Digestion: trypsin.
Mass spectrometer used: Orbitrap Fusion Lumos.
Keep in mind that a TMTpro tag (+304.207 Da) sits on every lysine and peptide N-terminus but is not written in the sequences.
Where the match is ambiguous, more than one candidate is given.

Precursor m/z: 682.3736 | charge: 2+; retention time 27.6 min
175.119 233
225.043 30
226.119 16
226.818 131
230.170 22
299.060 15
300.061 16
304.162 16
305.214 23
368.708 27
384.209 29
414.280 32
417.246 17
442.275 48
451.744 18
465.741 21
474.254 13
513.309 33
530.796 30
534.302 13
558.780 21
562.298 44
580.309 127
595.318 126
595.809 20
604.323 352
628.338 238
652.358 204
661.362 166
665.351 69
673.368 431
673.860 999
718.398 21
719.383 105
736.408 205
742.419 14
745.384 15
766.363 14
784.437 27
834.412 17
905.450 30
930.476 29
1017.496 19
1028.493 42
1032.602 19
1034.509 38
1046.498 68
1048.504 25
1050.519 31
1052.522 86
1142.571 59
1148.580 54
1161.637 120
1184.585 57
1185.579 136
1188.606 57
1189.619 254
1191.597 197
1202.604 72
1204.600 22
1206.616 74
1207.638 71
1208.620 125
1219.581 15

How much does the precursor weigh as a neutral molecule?
Applying (m/z − 1.00728) × 2 yields 1362.733 Da.

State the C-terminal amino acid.
R = arginine.

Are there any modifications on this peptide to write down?
No, none to report.

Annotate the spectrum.
175.12 = y1; 304.16 = y2; 417.25 = y3; 580.31 = y4; 736.41 = y5; 368.71 = y5++; 442.28 = b1; 513.31 = b2; 628.34 = b3; 784.44 = b4; 474.25 = b5++; 530.80 = b6++; 1189.62 = b7; 595.32 = b7++; 562.30 = y4-H2O; 718.40 = y5-H2O; 719.38 = y5-NH3; 834.41 = y6-NH3; 905.45 = y7-NH3; 384.21 = b4-NH3++; 930.48 = b5-NH3; 465.74 = b5-NH3++; 414.28 = a1; 1161.64 = a7; 673.37 = precursor-H2O++; 673.86 = precursor-NH3++; 305.21 = cleaved tag

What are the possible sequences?
  HADRYIER	0.99